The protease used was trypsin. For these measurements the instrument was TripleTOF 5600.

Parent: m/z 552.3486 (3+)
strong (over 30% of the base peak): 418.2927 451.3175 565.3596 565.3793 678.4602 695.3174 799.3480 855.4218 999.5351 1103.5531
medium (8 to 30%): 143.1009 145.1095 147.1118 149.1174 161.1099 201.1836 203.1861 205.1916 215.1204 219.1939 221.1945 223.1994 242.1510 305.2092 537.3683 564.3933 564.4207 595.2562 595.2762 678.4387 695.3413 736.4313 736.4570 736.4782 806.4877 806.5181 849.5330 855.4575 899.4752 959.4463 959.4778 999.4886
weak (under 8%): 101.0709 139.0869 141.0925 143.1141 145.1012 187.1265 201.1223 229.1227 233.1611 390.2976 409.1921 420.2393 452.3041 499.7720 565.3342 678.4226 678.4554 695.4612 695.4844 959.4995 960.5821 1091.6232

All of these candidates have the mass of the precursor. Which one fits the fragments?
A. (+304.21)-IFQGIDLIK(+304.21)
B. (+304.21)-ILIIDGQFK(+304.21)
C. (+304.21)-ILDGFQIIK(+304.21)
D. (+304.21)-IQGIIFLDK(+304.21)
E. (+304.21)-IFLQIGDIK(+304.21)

Best fit: E

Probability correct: 0.99
Peak labels: 418.2927 is b1; 565.3596 is b2; 451.3175 is y1; 806.5181 is b4; 537.3683 is a2; 736.4570 is y4; 564.3933 is y2; 849.5330 is y5; 101.0709 is imm(Q); 390.2976 is a1; 1091.6232 is b7; 678.4554 is b3; 960.5821 is y6-NH3